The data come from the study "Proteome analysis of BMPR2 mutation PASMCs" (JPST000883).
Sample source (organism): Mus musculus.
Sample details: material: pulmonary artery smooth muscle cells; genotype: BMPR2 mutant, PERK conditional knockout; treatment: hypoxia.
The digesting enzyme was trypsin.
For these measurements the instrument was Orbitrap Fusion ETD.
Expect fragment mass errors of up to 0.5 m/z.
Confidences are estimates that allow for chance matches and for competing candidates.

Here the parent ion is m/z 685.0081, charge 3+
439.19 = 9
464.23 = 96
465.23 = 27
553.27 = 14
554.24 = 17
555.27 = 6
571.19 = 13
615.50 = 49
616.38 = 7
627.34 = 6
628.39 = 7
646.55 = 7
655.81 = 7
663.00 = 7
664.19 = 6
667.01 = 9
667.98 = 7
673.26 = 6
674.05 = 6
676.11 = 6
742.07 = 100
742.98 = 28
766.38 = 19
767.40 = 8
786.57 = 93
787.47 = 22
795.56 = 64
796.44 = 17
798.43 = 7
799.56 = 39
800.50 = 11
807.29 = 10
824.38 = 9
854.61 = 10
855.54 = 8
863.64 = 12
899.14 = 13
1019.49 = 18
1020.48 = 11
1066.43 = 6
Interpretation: QGAAQDPGVPGVRPSGDPGYK - 90%
Modified residues: none
Monoisotopic mass: 2052.0025 Da
Precursor error: +0.0 ppm
Matched intensity: 72%
Bond coverage: 5 of 20
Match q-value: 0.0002
Protein match: Interleukin-4 receptor subunit alpha (Il4r, P16382)
Order taken from the database: Q1-A3, A4-Q5, P7-V9, P10-D17, P18-K21
Peaks accounted for:
b(5)-NH3 439.19
y(4) 464.23
y(4) isotope 465.23
b(6)-H2O 553.27
b(6)-NH3 554.24
b(6)-NH3 isotope 555.27
b(6) 571.19
y(12)++ 615.50
y(13)-H2O++ 655.81
y(15)++ 742.07
b(17)-H2O++ 786.57
b(17)++ 795.56
y(16)++ 799.56
b(9)-NH3 807.29
b(9) 824.38
y(17)-H2O++ 854.61
y(17)++ or b(19)-H2O++ 863.64
y(18)++ 899.14